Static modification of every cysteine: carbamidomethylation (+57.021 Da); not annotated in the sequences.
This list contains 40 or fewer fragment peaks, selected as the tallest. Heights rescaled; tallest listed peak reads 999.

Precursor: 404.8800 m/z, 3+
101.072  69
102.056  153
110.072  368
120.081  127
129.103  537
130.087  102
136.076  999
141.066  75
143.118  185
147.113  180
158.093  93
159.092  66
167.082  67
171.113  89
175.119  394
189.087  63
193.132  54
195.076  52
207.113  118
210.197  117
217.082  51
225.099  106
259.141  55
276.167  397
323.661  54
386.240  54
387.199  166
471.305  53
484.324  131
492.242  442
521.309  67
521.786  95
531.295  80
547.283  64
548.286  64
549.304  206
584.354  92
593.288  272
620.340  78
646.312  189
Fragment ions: 175.119 y1 +R; 276.167 y2 +T; 492.242 y4 +SE; 593.288 y5 +T; 386.240 b4; 549.304 b5 +Y; 620.340 b6 +A; 158.093 y1-NH3; 259.141 y2-NH3; 387.199 y3-H2O; 646.312 y6-H2O; 323.661 y6-H2O++; 531.295 b5-H2O; 521.309 a5; 143.118 int. LG-CO; 171.113 int. LG; 189.087 int. TS; 217.082 int. SE; 102.056 imm(E); 136.076 imm(Y)
Sequence: KLGSYATSETR
Probability correct: 99%
Lower-ranked matches: none
Molecular formula: C51H85N15O19
Monoisotopic mass: 1211.6146 Da
Error: +2.9 ppm
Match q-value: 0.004
Precursor neutral mass: 1211.618 Da

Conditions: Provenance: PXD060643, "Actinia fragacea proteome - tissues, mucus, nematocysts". Source organism: Actinia fragacea. SDT lysis with sonication (tissues homogenised), FASP with trypsin digestion, C18 desalting; nano-LC-MS/MS on PepMap C18 column, Q Exactive HF, positive mode, data-dependent top-15 acquisition. Proteins were proteolysed with trypsin. Instrument = Q Exactive HF; fragmentation = HCD.